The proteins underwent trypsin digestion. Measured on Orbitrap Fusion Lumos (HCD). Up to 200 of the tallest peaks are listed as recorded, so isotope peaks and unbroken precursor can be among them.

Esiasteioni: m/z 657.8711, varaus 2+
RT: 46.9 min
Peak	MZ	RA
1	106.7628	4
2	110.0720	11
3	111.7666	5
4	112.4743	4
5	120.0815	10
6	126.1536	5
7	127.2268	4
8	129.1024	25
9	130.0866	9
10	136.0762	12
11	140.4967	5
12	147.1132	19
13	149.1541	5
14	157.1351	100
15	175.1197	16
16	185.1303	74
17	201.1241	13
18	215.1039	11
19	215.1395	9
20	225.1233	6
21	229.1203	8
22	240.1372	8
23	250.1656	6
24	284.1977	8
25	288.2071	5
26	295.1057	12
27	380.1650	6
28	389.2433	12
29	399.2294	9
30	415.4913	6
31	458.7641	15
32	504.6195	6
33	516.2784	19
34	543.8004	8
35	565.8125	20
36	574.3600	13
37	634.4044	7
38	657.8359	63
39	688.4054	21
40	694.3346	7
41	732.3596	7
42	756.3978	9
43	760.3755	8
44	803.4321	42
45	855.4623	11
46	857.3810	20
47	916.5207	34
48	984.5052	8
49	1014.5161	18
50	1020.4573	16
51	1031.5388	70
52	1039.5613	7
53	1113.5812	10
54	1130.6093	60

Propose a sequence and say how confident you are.
AIVDLDNGKIEK (confidence 0.99)

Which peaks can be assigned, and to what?
147.1132 -> y1, 389.2433 -> y3, 574.3600 -> y5, 688.4054 -> y6, 803.4321 -> y7, 916.5207 -> y8, 458.7641 -> y8++, 1031.5388 -> y9, 516.2784 -> y9++, 1130.6093 -> y10, 565.8125 -> y10++, 185.1303 -> b2, 284.1977 -> b3, 399.2294 -> b4, 129.1024 -> y1-H2O, 130.0866 -> y1-NH3, 1014.5161 -> y9-NH3, 1113.5812 -> y10-NH3, 157.1351 -> a2, 201.1241 -> internal DL-CO, 215.1039 -> internal VD, 229.1203 -> internal DL

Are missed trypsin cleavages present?
Yes, 1; the enzyme did not cut after K9.

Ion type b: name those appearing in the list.
b2, b3 and b4.